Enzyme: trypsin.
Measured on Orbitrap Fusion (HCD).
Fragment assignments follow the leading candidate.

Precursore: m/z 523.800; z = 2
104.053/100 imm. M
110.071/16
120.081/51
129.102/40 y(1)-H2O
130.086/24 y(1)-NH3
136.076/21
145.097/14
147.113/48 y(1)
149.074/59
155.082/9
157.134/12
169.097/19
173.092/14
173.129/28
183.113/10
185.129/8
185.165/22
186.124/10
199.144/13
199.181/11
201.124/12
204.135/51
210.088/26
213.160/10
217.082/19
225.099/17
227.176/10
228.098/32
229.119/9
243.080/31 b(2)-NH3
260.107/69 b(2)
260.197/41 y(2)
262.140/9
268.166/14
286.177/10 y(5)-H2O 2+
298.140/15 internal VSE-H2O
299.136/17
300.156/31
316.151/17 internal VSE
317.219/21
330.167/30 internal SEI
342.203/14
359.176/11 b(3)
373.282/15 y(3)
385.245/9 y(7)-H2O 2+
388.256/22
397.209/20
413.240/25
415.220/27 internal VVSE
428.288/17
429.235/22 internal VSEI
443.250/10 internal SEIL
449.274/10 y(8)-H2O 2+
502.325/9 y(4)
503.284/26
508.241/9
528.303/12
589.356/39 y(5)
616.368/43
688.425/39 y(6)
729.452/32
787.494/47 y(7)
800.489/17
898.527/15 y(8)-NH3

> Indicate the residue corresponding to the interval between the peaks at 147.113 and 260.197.
Observed 113.084, residue mass 113.084, matched to leucine or isoleucine (L/I).

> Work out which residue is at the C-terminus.
Lysine, i.e. K.

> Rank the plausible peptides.
MQVVSEILK, confident, 99%
Probable co-eluting peptide: GSTALLDAIGK, 2+, precursor 523.30. Ions: 204.14: y(2) | 317.22: y(3) | 388.26: y(4) | 503.28: y(5) | 616.37: y(6) | 729.45: y(7) | 800.49: y(8)